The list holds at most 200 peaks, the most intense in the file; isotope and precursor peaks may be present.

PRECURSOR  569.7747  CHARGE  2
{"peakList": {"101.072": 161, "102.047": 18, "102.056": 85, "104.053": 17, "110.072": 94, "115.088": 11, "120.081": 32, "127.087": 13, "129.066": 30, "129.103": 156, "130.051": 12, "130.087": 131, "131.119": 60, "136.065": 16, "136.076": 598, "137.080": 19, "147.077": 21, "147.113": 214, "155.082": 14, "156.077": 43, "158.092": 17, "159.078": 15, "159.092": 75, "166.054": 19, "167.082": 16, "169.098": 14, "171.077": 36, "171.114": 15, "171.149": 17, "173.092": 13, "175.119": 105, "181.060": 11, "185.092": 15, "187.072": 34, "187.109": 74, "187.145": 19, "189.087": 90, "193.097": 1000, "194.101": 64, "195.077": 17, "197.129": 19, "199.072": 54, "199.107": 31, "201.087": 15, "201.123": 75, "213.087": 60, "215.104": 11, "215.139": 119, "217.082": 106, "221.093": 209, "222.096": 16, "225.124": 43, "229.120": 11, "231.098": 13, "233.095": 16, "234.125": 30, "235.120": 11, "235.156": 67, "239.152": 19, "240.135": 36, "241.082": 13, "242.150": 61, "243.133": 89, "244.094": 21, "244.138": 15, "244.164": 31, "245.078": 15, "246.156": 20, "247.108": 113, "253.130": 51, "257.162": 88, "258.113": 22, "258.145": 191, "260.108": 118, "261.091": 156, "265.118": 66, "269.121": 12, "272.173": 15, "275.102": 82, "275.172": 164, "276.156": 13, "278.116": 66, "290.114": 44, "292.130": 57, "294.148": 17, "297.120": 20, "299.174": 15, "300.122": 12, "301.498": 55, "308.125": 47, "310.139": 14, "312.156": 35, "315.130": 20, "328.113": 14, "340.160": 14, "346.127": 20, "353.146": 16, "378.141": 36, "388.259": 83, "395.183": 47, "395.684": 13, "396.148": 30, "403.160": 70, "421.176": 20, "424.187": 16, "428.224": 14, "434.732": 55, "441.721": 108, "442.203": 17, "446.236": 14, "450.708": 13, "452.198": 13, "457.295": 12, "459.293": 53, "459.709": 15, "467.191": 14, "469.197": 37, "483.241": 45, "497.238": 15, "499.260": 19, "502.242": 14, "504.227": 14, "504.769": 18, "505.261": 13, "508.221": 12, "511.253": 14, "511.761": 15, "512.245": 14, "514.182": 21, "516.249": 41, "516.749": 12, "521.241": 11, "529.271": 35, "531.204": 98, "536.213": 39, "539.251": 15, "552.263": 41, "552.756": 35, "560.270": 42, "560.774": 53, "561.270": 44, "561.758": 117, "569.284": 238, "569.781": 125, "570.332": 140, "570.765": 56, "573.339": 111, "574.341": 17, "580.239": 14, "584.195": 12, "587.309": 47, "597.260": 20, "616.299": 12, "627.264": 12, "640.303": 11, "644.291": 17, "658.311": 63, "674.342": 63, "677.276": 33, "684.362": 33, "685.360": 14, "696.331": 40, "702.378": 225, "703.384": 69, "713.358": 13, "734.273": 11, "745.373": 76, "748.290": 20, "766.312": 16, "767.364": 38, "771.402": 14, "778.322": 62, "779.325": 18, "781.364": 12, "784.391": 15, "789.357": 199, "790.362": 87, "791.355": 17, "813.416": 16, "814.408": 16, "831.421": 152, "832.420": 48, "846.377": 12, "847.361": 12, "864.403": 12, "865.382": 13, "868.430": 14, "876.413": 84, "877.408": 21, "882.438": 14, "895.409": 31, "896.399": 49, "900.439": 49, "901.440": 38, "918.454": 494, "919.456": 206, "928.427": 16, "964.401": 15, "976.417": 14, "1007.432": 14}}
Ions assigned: y1 +K at 147.113, y2 +Q at 275.172, y3 +I at 388.259, y4 +A at 459.293, y5 +N at 573.339, y6 +E at 702.378, y7 +E at 831.421, y8 +S at 918.454, b2 +GY at 221.093, b3 +S at 308.125, y1-H2O at 129.103, y1-NH3 at 130.087, y2-H2O at 257.162, y2-NH3 at 258.145, y6-H2O at 684.362, y7-H2O at 813.416, y8-H2O at 900.439, b3-H2O at 290.114, a2 at 193.097, int(SE-CO) at 189.087, int(SE-H2O) at 199.072, int(SE) at 217.082, int(IQ) at 242.150, int(EN) at 244.094, int(ENA-H2O) at 297.120, int(NAI) at 299.174, int(ENA) at 315.130, int(SEE-H2O) at 328.113, int(SEE) at 346.127, Imm-Q at 101.072, Imm-E at 102.056, Imm-Y at 136.076, Imm-Y isotope at 137.080, a2 isotope at 194.101, b2 isotope at 222.096, y5 isotope at 574.341, y6-H2O isotope at 685.360, y6 isotope at 703.384, y7 isotope at 832.420, y8-H2O isotope at 901.440, y8 isotope at 919.456
Ranking:
1. GYSEENAIQK (prob. 99%)
Formula: C48H75N13O19; Monoisotopic mass: 1137.5302 Da; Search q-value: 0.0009

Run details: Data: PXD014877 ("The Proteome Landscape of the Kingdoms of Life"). Recorded for this sample: organism: Gallus gallus; fraction: high-pH fraction 7. Digestion of the proteins employed trypsin. Instrument: Q Exactive, HCD.